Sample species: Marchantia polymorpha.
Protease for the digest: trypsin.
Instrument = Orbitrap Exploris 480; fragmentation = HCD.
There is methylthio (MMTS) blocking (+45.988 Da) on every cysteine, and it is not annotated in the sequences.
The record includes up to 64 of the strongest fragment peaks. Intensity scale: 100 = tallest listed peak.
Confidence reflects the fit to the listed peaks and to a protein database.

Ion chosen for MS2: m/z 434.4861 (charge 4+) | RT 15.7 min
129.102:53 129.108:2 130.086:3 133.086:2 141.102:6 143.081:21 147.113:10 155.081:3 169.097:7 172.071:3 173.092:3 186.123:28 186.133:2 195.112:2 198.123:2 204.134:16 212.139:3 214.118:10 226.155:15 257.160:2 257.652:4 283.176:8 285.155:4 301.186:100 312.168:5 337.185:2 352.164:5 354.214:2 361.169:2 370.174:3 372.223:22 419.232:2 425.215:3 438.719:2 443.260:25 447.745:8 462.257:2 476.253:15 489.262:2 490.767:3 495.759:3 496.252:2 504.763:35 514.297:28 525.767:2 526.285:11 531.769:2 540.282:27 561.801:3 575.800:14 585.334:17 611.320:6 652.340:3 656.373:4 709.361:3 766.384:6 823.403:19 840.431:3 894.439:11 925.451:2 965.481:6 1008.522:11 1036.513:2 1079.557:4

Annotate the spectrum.
ion	m/z
y3	301.186
y1-H2O	129.102
b13++	504.763
b2	186.123
y6	514.297
b14++	540.282
y5	443.260
y4	372.223
int AA	143.081
y7	585.334
y2	204.134
b12++	476.253
int KP	226.155
b15++	575.800
b13	1008.522
y1	147.113
int AAA	214.118
b11++	447.745
b3	283.176
b2-NH3	169.097
b16++	611.320
int AAAA	285.155
y8	656.373
y6++	257.652
b14	1079.557
b19-NH3++	709.361
b13-H2O++	495.759
y1-NH3	130.086
int PSAGG	370.174
int PG	155.081
int GGG	172.071
b10++	419.232
y4-H2O	354.214
b13-NH3++	496.252
b3-H2O++	133.086
b14-NH3++	531.769

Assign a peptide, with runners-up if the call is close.
GKPKPSAGGGGGGAAAAAAPGK
Confidence in the match: very strong
Not ruled out: none found

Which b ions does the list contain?
b2, b3, b10, b11, b12, b13, b14, b15 and b16.

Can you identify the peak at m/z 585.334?
The ion at m/z 585.334 is y7, corresponding to the last 7 residues (AAAAPGK), charge 1+.

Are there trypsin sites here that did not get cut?
It has none.

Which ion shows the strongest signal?
Ion y3 is the peak at m/z 301.186: the last 3 residues (PGK), charge 1+.